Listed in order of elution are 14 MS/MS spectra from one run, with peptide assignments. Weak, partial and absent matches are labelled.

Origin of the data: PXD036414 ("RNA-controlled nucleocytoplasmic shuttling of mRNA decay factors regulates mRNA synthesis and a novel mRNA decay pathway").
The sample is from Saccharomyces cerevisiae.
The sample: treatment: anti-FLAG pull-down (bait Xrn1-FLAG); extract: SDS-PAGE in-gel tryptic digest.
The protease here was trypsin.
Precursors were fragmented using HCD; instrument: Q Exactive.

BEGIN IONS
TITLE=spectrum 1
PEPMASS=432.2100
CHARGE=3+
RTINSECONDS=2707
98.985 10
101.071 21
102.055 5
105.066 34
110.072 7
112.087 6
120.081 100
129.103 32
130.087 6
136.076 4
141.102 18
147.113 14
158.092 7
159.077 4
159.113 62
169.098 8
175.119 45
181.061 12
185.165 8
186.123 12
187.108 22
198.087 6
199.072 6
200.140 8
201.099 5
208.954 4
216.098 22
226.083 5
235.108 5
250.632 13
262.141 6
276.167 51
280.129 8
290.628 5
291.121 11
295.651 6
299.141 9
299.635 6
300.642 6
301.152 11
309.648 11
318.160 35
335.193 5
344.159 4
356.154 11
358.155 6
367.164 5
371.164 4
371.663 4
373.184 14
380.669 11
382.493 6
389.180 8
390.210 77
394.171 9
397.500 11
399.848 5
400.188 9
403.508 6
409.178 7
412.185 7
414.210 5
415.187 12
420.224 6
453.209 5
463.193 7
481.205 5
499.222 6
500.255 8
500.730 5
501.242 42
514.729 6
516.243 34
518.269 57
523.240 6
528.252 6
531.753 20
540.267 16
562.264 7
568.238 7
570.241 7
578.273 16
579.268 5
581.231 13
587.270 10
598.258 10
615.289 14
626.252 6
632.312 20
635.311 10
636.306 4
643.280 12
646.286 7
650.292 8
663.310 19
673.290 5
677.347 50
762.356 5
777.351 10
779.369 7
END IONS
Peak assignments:
y1 +R: 175.12
y2 +T: 276.17
y3 +N: 390.21
y4 +Q: 518.27
y5 +N: 632.31
y8(2+) +K(cam)DF: 540.27
b2 +SQ: 216.10
b4 +K(cam)D: 516.24
b5 +F: 663.31
b6 +N: 777.35
b6(2+): 389.18
b7(2+) +Q: 453.21
y1-NH3: 158.09
y3-NH3: 373.18
y4-H2O: 500.26
y4-NH3: 501.24
y4-H2O(2+): 250.63
y5-NH3: 615.29
y6-NH3: 762.36
y8-NH3(2+): 531.75
b2-H2O: 198.09
b2-NH3: 199.07
b5-NH3: 646.29
b6-NH3(2+): 380.67
a5: 635.31
internal-K(cam)D: 301.15
internal-QNT: 344.16
internal-K(cam)DFN: 562.26
imm Q: 101.07
imm R-NH3: 112.09
imm F: 120.08
Possible identities:
1. SQK(cam)DFNQNTR	about even
2. SQKD(cam)FNQNTR	less likely
These differ only in where the modification sits.

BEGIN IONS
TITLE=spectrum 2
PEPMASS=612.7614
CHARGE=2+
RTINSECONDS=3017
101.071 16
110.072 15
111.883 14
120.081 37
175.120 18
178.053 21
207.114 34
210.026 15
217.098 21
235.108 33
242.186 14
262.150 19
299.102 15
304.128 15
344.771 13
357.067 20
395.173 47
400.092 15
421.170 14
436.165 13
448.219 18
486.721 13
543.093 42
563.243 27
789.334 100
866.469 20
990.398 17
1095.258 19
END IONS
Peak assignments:
y1 +R: 175.12
y2 +S: 262.15
y4 +GE: 448.22
y5 +N(deam): 563.24
y7 +PE: 789.33
y7(2+): 395.17
y9 +SN: 990.40
b2 +FS: 235.11
b2-H2O: 217.10
b3-H2O: 304.13
a2: 207.11
imm F: 120.08
Possible identities:
1. FSSNPEN(deam)GESR	almost certain
Chemical formula: C49H73N15O22
Monoisotopic mass: 1223.5055 Da

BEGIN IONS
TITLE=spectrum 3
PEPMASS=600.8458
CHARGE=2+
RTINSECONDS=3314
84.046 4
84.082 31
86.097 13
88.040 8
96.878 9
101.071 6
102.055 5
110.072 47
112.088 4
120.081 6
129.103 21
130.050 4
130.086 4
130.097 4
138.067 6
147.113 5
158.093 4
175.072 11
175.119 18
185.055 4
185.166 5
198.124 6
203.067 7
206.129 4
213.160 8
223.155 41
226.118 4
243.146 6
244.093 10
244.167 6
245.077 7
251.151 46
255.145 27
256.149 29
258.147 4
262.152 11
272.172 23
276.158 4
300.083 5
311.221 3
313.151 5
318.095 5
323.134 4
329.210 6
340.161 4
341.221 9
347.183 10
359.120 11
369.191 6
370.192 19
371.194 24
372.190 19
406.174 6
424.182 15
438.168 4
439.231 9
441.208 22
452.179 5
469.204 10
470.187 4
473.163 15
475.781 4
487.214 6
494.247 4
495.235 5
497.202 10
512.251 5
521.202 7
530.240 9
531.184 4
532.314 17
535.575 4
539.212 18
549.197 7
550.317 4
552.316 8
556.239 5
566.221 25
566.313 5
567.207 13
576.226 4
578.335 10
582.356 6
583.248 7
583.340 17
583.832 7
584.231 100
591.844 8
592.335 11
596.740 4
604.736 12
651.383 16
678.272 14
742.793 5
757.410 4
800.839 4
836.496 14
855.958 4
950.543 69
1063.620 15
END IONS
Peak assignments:
y1 +R: 175.12
y3 +YT: 439.23
y4 +I: 552.32
y5 +V: 651.38
y6 +K(cam): 836.50
y7 +N: 950.54
y7(2+): 475.78
y8 +L: 1063.62
y8(2+): 532.31
b2 +HL: 251.15
b4 +NK(cam): 550.32
y1-NH3: 158.09
b3-H2O: 347.18
a2: 223.16
precursor-H2O(2+): 591.84
precursor-NH3(2+): 592.34
imm L/I: 86.10
imm H: 110.07
imm R-NH3: 112.09
Possible identities:
1. HLNK(cam)VIYTR	highly likely
Chemical formula: C54H89N17O14
Monoisotopic mass: 1199.6775 Da

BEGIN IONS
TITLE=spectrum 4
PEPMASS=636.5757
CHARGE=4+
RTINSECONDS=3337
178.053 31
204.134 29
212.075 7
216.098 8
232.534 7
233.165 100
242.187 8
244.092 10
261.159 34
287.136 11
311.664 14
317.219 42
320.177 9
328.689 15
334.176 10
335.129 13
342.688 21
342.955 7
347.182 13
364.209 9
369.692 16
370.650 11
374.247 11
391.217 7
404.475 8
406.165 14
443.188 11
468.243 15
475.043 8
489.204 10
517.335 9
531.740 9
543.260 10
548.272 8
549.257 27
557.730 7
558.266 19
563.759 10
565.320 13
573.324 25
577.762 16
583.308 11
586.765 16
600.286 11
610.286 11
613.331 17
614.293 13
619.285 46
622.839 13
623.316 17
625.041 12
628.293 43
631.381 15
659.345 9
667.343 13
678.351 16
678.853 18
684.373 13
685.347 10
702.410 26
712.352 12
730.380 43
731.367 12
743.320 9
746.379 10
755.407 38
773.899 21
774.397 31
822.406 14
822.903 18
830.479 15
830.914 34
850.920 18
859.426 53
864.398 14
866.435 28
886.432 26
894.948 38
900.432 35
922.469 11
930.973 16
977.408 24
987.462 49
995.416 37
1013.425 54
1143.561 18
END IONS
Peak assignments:
y2 +GK: 204.13
y3 +L: 317.22
y5 +TV: 517.34
y6 +N: 631.38
y7 +A: 702.41
y8 +Q: 830.48
y10(2+) +NK(cam): 565.32
y11(2+) +D: 622.84
y13(2+) +SQ: 730.38
y14(2+) +S: 773.90
y15(2+) +N: 830.91
y16(2+) +G: 859.43
y17(2+) +A: 894.95
b2 +LK: 242.19
b5 +DQQ: 613.33
b6 +A: 684.37
b6(2+): 342.69
b7 +A: 755.41
y12-NH3(2+): 678.35
y15-NH3(2+): 822.41
y16-NH3(2+): 850.92
y17-NH3(2+): 886.43
b4-NH3: 468.24
b6-NH3: 667.34
b6-NH3(2+): 334.18
b7-NH3(2+): 369.69
b9-NH3: 866.44
internal-ANT: 287.14
internal-DQQA: 443.19
y12-NH3(2+) 13C: 678.85
y14(2+) 13C: 774.40
y15-NH3(2+) 13C: 822.90
Possible identities:
1. LKDQQAAAGNSSQDNK(cam)QANTVLGK	more likely than not
2. LKDQQAAAGNSSQD(cam)NKQANTVLGK	less likely
These differ only in where the modification sits.

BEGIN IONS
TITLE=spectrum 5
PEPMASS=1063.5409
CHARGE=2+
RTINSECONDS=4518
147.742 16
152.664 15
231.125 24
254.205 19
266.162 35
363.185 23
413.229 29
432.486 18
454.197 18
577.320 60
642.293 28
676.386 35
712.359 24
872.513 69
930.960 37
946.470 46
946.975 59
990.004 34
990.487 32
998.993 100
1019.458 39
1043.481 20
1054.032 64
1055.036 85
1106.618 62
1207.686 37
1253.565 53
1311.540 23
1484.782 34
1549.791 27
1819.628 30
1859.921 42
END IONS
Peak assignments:
y3 +ESK: 363.19
y5 +TI: 577.32
y6 +V: 676.39
y8 +PV: 872.51
y10 +PH: 1106.62
y16: 1859.92
y17(2+) +H: 998.99
b2 +KH: 266.16
b3 +F: 413.23
b5 +ND: 642.29
b8 +FET: 1019.46
b10 +PH: 1253.57
b16(2+): 946.47
y17-NH3(2+): 990.49
precursor-H2O(2+): 1054.03
b16(2+) 13C: 946.98
Possible identities:
1. KHFNDFETPHPVVTIESK as its M+1 isotope	almost certain
Chemical formula: C97H145N25O29
Monoisotopic mass: 2124.0640 Da

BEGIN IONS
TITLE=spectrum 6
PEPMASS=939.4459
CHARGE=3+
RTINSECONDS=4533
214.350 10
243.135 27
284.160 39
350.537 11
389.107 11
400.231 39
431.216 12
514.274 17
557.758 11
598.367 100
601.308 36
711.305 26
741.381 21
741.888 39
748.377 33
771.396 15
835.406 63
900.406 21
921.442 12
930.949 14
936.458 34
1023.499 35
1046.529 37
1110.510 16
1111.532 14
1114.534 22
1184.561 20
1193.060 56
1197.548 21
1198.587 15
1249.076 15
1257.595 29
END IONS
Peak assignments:
y3 +PQR: 400.23
y4 +N: 514.27
y5 +S: 601.31
y6 +F: 748.38
y7 +S: 835.41
y8 +T: 936.46
y9 +S: 1023.50
y10 +S: 1110.51
y11 +S: 1197.55
y16(2+): 900.41
y22(2+): 1193.06
y23(2+) +E: 1257.60
b4: 431.22
y22-NH3(2+): 1184.56
y23-NH3(2+): 1249.08
b3-H2O: 284.16
b8-H2O: 771.40
internal-LE: 243.14
Possible identities:
1. TSLEGTTVQVKEETDSSSTSFSNPQR as its M+1 isotope	highly likely
Chemical formula: C115H187N33O49
Monoisotopic mass: 2814.3155 Da

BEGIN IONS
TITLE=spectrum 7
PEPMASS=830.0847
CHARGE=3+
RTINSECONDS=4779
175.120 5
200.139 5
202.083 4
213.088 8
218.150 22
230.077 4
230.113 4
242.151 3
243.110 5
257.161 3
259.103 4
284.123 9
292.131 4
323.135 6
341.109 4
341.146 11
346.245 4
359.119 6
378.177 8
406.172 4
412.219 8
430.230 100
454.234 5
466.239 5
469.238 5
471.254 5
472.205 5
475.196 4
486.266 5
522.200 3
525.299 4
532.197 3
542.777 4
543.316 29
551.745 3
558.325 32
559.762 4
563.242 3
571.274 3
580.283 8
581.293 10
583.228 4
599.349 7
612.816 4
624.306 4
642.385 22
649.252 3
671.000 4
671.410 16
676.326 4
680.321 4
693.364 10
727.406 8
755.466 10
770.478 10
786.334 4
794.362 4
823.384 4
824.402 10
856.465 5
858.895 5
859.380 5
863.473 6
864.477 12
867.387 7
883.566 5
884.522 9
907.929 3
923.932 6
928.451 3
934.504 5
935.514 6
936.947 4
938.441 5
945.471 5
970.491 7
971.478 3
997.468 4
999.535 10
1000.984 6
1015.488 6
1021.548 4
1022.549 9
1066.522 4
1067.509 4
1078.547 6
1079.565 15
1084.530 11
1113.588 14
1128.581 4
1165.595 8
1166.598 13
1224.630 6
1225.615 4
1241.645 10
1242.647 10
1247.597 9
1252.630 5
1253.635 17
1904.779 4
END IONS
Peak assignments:
y2 +AK: 218.15
y4 +PD: 430.23
y5 +I: 543.32
y6 +V: 642.39
y7 +L: 755.47
y8 +E: 884.52
y9 +D: 999.54
y10 +N: 1113.59
y11 +Q: 1241.65
b2 +KQ: 257.16
b4 +TQ: 486.27
b5 +L: 599.35
b6 +Q: 727.41
b7 +Q(deam): 856.47
b8 +N: 970.49
b9 +N: 1084.53
b9(2+): 542.78
b10 +Y: 1247.60
b10(2+): 624.31
b14(2+): 867.39
b15(2+) +L: 923.93
b18(2+) +VIP: 1078.55
y2-H2O: 200.14
y4-H2O: 412.22
y5-H2O: 525.30
y11-NH3: 1224.63
y11-NH3(2+): 612.82
y16-NH3(2+): 936.95
b4-NH3: 469.24
b9-H2O: 1066.52
b9-NH3: 1067.51
b13-NH3(2+): 794.36
precursor-NH3(3+): 824.40
internal-ND-CO: 202.08
internal-PD: 213.09
internal-ND: 230.08
internal-QT: 230.11
internal-QL: 242.15
internal-QN: 243.11
internal-PDA: 284.12
internal-YQ: 292.13
internal-NDE-H2O: 341.11
internal-NDE: 359.12
internal-NYQ: 406.17
internal-QTQL: 471.25
internal-NDEL: 472.21
y11 13C: 1242.65
Possible identities:
1. KQTQLQQ(deam)NNYQNDELVIPDAK	more likely than not
2. KQTQLQQN(deam)NYQNDELVIPDAK	less likely
These differ only in where the modification sits.

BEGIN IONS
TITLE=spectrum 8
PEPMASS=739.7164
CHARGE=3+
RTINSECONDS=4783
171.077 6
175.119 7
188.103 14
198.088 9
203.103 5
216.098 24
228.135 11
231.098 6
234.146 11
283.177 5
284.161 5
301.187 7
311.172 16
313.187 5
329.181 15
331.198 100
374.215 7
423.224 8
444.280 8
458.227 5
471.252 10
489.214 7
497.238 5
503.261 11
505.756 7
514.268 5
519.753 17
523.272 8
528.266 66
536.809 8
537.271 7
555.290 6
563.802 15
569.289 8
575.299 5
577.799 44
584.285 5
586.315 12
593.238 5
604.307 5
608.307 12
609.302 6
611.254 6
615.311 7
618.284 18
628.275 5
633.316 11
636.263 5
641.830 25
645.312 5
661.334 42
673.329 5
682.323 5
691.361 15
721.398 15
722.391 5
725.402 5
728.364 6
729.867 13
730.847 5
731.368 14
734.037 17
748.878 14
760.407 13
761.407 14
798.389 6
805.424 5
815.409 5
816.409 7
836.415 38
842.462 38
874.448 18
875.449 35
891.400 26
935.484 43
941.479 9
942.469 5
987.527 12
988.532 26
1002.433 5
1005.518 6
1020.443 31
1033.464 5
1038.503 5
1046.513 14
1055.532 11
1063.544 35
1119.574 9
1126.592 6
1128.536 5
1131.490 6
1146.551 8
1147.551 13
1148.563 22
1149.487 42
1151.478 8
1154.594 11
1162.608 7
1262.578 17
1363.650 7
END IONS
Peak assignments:
y3 +FEK: 423.22
y4 +N: 537.27
y5 +A: 608.31
y6 +L: 721.40
y7 +D: 836.42
y8 +V: 935.48
y9 +Q: 1063.54
y10 +V: 1162.61
b6: 725.40
b8 +SE: 941.48
b8(2+): 471.25
b9 +N: 1055.53
b9(2+): 528.27
b10 +V: 1154.59
b10(2+): 577.80
b11(2+) +Q: 641.83
b12(2+) +V: 691.36
b13(2+) +D: 748.88
b14(2+) +L: 805.42
y9-NH3: 1046.51
y9-H2O(2+): 523.27
b5-NH3(2+): 311.17
b9-NH3: 1038.50
b9-NH3(2+): 519.75
b10-NH3(2+): 569.29
b11-NH3(2+): 633.32
a10: 1126.59
precursor-NH3(3+): 734.04
Possible identities:
1. RPAQK(cam)SSENVQVDLANFEK	about even
2. RPAQKSSE(cam)NVQVDLANFEK	less likely
These differ only in where the modification sits.

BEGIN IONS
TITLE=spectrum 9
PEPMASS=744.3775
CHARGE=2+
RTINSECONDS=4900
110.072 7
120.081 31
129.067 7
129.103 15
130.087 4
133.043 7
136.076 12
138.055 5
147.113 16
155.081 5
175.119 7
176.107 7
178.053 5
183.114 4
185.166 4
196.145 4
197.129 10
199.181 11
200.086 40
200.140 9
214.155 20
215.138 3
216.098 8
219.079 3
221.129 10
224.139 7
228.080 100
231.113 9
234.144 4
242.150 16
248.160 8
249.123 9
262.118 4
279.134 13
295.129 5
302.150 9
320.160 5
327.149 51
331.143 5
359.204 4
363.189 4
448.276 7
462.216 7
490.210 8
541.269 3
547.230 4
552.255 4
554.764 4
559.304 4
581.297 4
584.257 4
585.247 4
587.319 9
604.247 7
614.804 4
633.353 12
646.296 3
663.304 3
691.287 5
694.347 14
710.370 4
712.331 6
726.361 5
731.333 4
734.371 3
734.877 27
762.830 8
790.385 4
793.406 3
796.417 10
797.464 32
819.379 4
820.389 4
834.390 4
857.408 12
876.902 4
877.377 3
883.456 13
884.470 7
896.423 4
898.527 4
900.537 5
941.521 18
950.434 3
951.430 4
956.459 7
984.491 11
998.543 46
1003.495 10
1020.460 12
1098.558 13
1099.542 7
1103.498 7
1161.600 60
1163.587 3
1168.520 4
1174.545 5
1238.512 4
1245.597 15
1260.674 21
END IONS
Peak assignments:
y1 +K: 147.11
y2 +T: 248.16
y4 +SI: 448.28
y6 +GQ: 633.35
y7 +Y: 796.42
y8 +S: 883.46
y9 +T: 984.49
y10 +N: 1098.56
y11 +F: 1245.60
b2 +QL: 242.15
y1-H2O: 129.10
y1-NH3: 130.09
y5-NH3: 559.30
y10-NH3(2+): 541.27
y11-NH3(2+): 614.80
b2-H2O: 224.14
a2: 214.16
precursor-H2O(2+): 734.88
imm F: 120.08
imm Y: 136.08
Possible identities:
1. QLFNTSYGQSITK as its M+1 isotope	highly likely
Chemical formula: C66H103N17O22
Monoisotopic mass: 1485.7464 Da

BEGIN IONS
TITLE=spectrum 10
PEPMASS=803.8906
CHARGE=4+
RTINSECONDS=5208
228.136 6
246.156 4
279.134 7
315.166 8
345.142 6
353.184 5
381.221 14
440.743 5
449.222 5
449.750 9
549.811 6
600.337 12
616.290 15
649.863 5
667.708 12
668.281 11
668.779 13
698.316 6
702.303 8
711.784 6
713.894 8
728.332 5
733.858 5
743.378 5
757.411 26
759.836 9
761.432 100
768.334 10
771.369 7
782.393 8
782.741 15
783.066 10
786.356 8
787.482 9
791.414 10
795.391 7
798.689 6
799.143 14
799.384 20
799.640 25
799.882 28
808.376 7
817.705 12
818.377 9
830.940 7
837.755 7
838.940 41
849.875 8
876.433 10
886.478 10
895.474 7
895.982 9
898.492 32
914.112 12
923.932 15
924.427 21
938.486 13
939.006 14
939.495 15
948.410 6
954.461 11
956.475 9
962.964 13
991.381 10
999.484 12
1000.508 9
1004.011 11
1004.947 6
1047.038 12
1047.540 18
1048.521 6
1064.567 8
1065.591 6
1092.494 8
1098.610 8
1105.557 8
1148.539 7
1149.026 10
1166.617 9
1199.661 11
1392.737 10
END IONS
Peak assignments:
y2 +AR: 246.16
y7: 761.43
y7(2+): 381.22
y8 +H: 898.49
y8(2+): 449.75
y10 +SL: 1098.61
y10(2+): 549.81
y11 +T: 1199.66
y11(2+): 600.34
y12(2+) +V: 649.86
y13(2+) +Q: 713.89
y14(2+) +S: 757.41
y15(2+) +Y: 838.94
y16(2+) +I: 895.47
y17(2+) +S: 939.01
y19(2+) +SE: 1047.04
y25(3+): 956.48
y26(3+) +E: 999.48
b3 +TNE: 345.14
b6 +KND: 702.30
b8 +C(cam)E: 991.38
b11(2+) +KSE: 668.28
b12(2+) +S: 711.78
b13(2+) +I: 768.33
b14(2+) +Y: 849.88
b21(3+): 817.71
y16-H2O(2+): 886.48
y21-H2O(2+): 1166.62
b13-NH3(2+): 759.84
b16-H2O(2+): 948.41
b19-NH3(2+): 1092.49
b20-H2O(2+): 1148.54
b20-NH3(2+): 1149.03
precursor-H2O(4+): 799.14
precursor-NH3(4+): 799.38
internal-QV: 228.14
internal-SQV: 315.17
b11(2+) 13C: 668.78
precursor-NH3(4+) 13C: 799.64
y16(2+) 13C: 895.98
y19(2+) 13C: 1047.54
Possible identities:
1. TNEKNDC(cam)EKSESIYSQVTSLHPAYIAAR as its M+1 isotope	almost certain
Chemical formula: C136H215N39O49S
Monoisotopic mass: 3210.5252 Da

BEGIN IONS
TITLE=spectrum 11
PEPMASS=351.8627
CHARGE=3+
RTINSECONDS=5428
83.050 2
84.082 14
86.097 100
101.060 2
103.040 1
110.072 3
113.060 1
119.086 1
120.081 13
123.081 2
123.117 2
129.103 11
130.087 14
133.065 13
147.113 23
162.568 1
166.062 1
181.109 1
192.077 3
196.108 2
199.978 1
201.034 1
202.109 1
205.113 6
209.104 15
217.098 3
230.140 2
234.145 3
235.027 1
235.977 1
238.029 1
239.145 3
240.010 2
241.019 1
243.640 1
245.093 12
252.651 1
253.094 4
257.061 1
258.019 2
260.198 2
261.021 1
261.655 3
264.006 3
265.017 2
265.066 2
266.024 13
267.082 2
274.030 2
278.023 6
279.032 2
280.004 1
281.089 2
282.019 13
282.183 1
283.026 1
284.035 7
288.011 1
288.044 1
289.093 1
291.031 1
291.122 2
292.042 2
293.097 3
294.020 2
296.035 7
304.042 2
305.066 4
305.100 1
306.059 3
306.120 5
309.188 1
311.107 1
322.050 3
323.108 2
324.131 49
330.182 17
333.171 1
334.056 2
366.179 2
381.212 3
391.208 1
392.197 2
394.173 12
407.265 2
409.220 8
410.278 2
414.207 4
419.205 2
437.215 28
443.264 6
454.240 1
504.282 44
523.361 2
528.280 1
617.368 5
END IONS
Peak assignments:
y1 +K: 147.11
y2 +I: 260.20
y3 +F: 407.27
y4 +N(-nh3): 504.28
y5 +L: 617.37
y5(2+): 309.19
b2 +AH: 209.10
b3 +D: 324.13
b3(2+): 162.57
b4 +L: 437.22
b8(2+): 454.24
y1-H2O: 129.10
y1-NH3: 130.09
b3-H2O: 306.12
b4-H2O: 419.21
a2: 181.11
a4: 409.22
internal-N(-nh3)F-CO: 217.10
internal-N(-nh3)F: 245.09
internal-HD: 253.09
internal-HDL: 366.18
imm K-NH3: 84.08
imm L/I: 86.10
imm H: 110.07
imm F: 120.08
Possible identities:
1. AHDLLN(-nh3)FIK	more likely than not

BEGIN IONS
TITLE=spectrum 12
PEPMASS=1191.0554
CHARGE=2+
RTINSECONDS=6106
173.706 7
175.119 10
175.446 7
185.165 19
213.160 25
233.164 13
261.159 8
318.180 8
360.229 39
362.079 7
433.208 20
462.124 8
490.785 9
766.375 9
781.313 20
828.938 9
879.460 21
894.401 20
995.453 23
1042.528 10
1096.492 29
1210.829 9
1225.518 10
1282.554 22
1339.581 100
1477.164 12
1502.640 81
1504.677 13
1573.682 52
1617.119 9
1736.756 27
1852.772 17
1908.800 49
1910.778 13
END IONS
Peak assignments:
y1 +R: 175.12
y7: 781.31
y8 +I: 894.40
y9 +T: 995.45
y10 +T: 1096.49
y11 +E: 1225.52
y12 +G: 1282.55
y13 +G: 1339.58
y14 +Y: 1502.64
y15 +A: 1573.68
y16 +Y: 1736.76
y18 +GD: 1908.80
b2 +VI: 213.16
b3 +F: 360.23
b8: 879.46
b9 +Y: 1042.53
a2: 185.17
internal-IF-CO: 233.16
internal-IF: 261.16
internal-FLG: 318.18
internal-FLGD: 433.21
Possible identities:
1. VIFLGDYAYGGETTID(-h2o)GYSSDR	less likely
2. VIFLGDYAYGGETTIDGYSSD(-h2o)R	less likely
3. VIFLGDYAYGGETTIDGYS(-h2o)SDR	less likely
4. VIFLGDYAYGGETTIDGYSS(-h2o)DR	less likely
These differ only in where the modification sits.

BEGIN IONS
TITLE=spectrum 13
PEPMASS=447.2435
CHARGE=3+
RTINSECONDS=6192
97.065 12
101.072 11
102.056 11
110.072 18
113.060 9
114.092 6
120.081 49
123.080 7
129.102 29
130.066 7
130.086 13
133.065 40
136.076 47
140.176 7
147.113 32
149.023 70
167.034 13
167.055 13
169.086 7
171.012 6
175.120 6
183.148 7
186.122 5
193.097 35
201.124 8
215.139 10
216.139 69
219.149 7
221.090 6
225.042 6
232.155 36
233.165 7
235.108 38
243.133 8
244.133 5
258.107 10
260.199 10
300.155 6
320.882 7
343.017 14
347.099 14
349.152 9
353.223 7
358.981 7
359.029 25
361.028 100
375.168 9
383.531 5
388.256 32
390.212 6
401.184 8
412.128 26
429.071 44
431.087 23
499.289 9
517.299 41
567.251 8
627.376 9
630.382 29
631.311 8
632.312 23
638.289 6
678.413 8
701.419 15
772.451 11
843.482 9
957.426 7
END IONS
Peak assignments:
y1 +K: 147.11
y2 +L: 260.20
y4 +GA: 388.26
y5 +E: 517.30
y6 +L: 630.38
y7 +A: 701.42
y8 +A: 772.45
y9 +A: 843.48
b2 +GY: 221.09
b3 +Q: 349.15
b5 +FA: 567.25
b6 +A: 638.29
y1-H2O: 129.10
y1-NH3: 130.09
y5-H2O: 499.29
a2: 193.10
internal-EGA: 258.11
internal-LEG: 300.16
imm Q: 101.07
imm E: 102.06
imm F: 120.08
imm Y: 136.08
Possible identities:
1. GYQFAAALEGALK as its M+1 isotope	almost certain
Chemical formula: C62H95N15O18
Monoisotopic mass: 1337.6980 Da

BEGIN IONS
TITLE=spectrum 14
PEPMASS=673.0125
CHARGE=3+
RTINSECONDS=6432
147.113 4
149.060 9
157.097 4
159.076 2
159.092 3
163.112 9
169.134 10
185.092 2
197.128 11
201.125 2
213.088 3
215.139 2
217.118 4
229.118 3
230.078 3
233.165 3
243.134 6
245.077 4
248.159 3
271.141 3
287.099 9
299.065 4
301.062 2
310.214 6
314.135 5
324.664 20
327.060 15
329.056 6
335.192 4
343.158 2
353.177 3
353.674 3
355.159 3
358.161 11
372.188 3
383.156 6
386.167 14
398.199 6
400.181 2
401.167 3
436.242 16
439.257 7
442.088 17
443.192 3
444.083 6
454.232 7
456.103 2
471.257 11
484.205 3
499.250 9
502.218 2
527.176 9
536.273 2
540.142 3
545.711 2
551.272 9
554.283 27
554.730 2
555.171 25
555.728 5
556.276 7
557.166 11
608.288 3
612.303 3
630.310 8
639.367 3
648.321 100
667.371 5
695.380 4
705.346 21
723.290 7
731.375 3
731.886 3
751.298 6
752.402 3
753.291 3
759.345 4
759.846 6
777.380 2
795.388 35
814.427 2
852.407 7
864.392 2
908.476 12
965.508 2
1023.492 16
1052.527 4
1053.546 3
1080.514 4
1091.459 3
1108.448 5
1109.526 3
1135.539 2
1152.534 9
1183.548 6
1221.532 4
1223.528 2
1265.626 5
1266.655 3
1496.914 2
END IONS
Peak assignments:
y1 +K: 147.11
y2 +T: 248.16
y3 +S: 335.19
y4 +T: 436.24
y5 +D: 551.27
y6 +P: 648.32
y6(2+): 324.66
y7 +F: 795.39
y7(2+): 398.20
y8 +L: 908.48
y9 +D: 1023.49
y10 +E: 1152.53
y11 +L: 1265.63
y13(2+) +PV: 731.38
b2 +VG: 157.10
b3 +N: 271.14
b4 +D(cam): 443.19
b5 +I: 556.28
b7 +PV: 752.40
y3-H2O(2+): 159.09
y6-H2O: 630.31
y7-H2O: 777.38
internal-IPV: 310.21
internal-PDT: 314.14
internal-LED: 358.16
internal-ND(cam)I: 400.18
internal-PDTS: 401.17
internal-PVLE: 439.26
internal-PDTST: 502.22
internal-PVLED: 554.28
internal-PVLEDL: 667.37
Possible identities:
1. VGND(cam)IPVLEDLFPDTSTK	about even
2. (cam)-VGNDIPVLEDLFPDTSTK	less likely
These differ only in where the modification sits.